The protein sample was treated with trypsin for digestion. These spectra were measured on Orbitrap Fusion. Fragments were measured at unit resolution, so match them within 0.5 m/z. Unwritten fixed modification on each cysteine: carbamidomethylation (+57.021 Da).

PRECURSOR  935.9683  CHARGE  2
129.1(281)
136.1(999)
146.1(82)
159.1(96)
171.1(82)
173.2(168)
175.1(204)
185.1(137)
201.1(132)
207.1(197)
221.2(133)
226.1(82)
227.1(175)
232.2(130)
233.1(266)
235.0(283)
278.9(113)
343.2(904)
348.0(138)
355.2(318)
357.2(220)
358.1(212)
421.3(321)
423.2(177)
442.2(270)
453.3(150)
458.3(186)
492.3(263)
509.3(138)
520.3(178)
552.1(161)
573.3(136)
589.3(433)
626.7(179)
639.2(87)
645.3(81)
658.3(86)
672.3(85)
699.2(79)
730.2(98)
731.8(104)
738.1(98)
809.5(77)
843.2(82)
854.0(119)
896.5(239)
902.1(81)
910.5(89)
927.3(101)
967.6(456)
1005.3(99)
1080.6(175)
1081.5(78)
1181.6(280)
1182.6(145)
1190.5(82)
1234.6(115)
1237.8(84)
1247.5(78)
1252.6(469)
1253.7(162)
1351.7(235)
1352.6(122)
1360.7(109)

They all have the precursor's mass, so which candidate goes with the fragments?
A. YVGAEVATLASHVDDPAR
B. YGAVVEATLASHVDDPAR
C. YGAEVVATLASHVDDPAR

Answer C: YGAEVVATLASHVDDPAR. Matching b and y ions: 15 for A, 14 for B and 17 for C.

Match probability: 0.99
Matched peaks: y1 +R (175.1); y3 +PA (343.2); y4 +D (458.3); y5 +D (573.3); y7 +HV (809.5); y8 +S (896.5); y9 +A (967.6); y10 +L (1080.6); y11 +T (1181.6); y12 +A (1252.6); y13 +V (1351.7); b2 +YG (221.2); b4 +AE (421.3); b5 +V (520.3); a5 (492.3); y6 or b7-H2O (672.3); y10 M+1 (1081.5); y11 M+1 (1182.6); y12 M+1 (1253.7); y13 M+1 (1352.6)